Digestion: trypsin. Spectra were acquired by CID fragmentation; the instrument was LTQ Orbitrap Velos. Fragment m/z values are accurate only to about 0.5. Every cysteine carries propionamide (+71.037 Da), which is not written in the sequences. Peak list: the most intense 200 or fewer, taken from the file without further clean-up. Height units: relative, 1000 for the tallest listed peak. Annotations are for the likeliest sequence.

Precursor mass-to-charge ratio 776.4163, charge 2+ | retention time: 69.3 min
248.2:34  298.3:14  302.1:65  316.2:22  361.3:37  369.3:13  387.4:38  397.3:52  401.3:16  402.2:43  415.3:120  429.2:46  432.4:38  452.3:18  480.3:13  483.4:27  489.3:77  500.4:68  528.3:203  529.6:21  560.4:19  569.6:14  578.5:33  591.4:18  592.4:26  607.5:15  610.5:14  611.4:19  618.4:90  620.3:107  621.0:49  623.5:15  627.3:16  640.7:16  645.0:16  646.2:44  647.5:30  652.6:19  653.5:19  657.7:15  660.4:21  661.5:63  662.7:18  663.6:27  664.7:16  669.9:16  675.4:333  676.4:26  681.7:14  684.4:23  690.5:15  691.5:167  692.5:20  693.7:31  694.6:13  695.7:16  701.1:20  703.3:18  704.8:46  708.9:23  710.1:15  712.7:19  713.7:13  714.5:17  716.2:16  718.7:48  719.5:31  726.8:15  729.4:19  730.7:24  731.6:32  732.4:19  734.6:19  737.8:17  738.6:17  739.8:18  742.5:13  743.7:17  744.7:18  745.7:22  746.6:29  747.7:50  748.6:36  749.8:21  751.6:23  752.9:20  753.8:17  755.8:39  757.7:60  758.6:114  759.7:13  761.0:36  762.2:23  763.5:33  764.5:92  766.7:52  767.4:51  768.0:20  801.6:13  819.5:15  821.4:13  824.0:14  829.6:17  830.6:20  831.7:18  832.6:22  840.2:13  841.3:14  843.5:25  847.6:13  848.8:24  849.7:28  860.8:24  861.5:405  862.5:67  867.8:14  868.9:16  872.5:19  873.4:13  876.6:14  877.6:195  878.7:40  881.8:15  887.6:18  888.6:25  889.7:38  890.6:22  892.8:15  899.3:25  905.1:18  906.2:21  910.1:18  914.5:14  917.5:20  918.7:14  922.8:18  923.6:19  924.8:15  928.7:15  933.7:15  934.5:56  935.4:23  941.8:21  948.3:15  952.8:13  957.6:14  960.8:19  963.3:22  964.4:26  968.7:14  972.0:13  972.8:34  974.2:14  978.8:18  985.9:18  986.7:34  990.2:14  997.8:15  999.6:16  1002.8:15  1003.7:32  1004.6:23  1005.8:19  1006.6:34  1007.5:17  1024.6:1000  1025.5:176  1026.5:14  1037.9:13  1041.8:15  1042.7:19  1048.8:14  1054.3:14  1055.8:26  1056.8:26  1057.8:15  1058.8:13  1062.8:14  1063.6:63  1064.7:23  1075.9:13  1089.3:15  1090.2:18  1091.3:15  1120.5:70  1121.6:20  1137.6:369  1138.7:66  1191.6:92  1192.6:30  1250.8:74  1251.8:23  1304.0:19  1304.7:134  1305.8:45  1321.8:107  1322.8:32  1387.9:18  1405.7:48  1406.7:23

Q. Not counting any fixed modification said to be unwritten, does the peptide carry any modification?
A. No modification to report.

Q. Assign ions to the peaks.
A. 248.2 -> y2 +TK, 361.3 -> y3 +I, 432.4 -> y4 +A, 489.3 -> y5 +G, 618.4 -> y6 +E, 675.4 -> y7 +G, 861.5 -> y8 +W, 1024.6 -> y9 +Y, 1137.6 -> y10 +I, 1250.8 -> y11 +L, 1321.8 -> y12 +A, 302.1 -> b3 +VMA, 415.3 -> b4 +L, 528.3 -> b5 +I, 691.5 -> b6 +Y, 877.6 -> b7 +W, 934.5 -> b8 +G, 1063.6 -> b9 +E, 1191.6 -> b11 +GA, 1304.7 -> b12 +I, 1405.7 -> b13 +T, 843.5 -> y8-H2O, 1006.6 -> y9-H2O, 397.3 -> b4-H2O, 387.4 -> a4, 500.4 -> a5, 676.4 -> y7 iso1, 692.5 -> b6 iso1, 862.5 -> y8 iso1, 878.7 -> b7 iso1, 935.4 -> b8 iso1, 1025.5 -> y9 iso1, 1064.7 -> b9 iso1, 1138.7 -> y10 iso1, 1192.6 -> b11 iso1, 1251.8 -> y11 iso1, 1305.8 -> b12 iso1, 1322.8 -> y12 iso1, 1406.7 -> b13 iso1

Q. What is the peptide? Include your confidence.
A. VMALIYWGEGAITK, probability 99%

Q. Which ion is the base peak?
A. The peak at m/z 1024.6 is assigned to y9, which represents the last 9 residues (YWGEGAITK), charge 1+.

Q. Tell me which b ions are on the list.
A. b3, b4, b5, b6, b7, b8, b9, b11, b12 and b13.

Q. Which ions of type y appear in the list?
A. y2, y3, y4, y5, y6, y7, y8, y9, y10, y11 and y12.